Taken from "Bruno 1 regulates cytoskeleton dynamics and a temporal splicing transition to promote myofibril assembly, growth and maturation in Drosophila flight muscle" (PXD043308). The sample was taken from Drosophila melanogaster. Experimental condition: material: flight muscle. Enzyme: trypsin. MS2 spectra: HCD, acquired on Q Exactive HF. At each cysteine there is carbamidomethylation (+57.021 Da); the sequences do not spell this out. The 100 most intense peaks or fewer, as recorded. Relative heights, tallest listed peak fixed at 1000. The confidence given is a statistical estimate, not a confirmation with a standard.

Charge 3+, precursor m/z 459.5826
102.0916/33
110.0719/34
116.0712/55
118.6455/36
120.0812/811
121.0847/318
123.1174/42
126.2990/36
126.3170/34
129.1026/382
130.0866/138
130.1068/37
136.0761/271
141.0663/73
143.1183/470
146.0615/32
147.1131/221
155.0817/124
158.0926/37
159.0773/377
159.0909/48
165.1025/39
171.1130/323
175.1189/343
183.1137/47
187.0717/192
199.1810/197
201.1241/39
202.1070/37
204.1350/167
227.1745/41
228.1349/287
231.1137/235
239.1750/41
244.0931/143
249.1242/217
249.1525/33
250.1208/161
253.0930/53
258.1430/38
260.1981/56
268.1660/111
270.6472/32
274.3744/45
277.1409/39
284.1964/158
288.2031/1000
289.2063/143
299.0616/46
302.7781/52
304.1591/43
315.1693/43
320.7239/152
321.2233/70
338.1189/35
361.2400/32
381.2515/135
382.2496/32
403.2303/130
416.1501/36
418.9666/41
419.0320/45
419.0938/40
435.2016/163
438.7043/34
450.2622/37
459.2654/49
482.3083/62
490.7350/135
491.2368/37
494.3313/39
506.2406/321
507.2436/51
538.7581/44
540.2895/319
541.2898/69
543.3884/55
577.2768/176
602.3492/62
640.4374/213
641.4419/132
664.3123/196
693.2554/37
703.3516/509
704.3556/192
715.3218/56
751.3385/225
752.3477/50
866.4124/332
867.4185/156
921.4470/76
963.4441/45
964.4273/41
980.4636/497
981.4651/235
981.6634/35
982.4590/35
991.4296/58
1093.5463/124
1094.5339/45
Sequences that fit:
  IGLLNYYHDLR [99%]
Elemental formula: C64H97N17O17; Mass error: +0.8 ppm; Matched intensity: 41%; Backbone bonds with an ion: 9 of 10; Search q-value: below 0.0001; Protein match: Presenilins-associated rhomboid-like protein, mitochondrial (rho-7, A1Z8R8); Species: Drosophila melanogaster; Measured neutral mass: 1375.726 Da
Identified fragments: 110.0719 H immonium, 136.0761 Y immonium, 143.1183 a2, 158.0926 y1-NH3, 171.1130 b2, 175.1189 y1, 270.6472 y4(2+), 284.1964 b3, 288.2031 y2, 289.2063 y2 isotope, 403.2303 y3, 490.7350 y7(2+), 491.2368 y7(2+) isotope, 538.7581 y8-NH3(2+), 540.2895 y4, 541.2898 y4 isotope, 703.3516 y5, 704.3556 y5 isotope, 866.4124 y6, 867.4185 y6 isotope, 980.4636 y7, 981.4651 y7 isotope, 1093.5463 y8